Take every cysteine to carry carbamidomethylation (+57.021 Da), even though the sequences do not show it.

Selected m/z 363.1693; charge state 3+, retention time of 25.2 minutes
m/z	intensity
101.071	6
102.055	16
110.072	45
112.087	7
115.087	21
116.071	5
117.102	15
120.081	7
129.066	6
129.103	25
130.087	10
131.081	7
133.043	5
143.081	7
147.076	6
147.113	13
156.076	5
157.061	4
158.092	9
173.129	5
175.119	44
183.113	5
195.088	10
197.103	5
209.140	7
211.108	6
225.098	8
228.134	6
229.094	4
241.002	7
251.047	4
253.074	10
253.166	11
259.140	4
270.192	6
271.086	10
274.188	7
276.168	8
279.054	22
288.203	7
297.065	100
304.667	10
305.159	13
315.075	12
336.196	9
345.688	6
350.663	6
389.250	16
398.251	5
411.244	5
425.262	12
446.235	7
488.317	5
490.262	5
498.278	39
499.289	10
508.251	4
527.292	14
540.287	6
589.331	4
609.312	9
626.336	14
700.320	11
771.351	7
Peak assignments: 175.119 y1 +R | 288.203 y2 +I | 425.262 y3 +H | 540.287 y4 +D | 700.320 y5 +C | 350.663 y5^2 | 771.351 y6 +A | 143.081 b2 +AA | 158.092 y1-NH3 | 270.192 y2-H2O | 115.087 a2 | 110.072 imm(H) | 112.087 imm(R-NH3) | 133.043 imm(C(cam))
Putative peptide: AASSACDHIR - confident
Modifications: only the fixed ones | Molecular formula: C42H70N16O16S | Matched intensity: 26% | Bond coverage: 7 of 9 | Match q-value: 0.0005 | Measured neutral mass: 1086.486 Da | Peptide ends: one end was not made by the enzyme | Stretches of unproven order: none

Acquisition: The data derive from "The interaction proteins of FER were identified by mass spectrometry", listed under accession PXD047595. Sample origin: Arabidopsis thaliana. Digested with trypsin. Instrument and fragmentation method: Q Exactive Plus, HCD.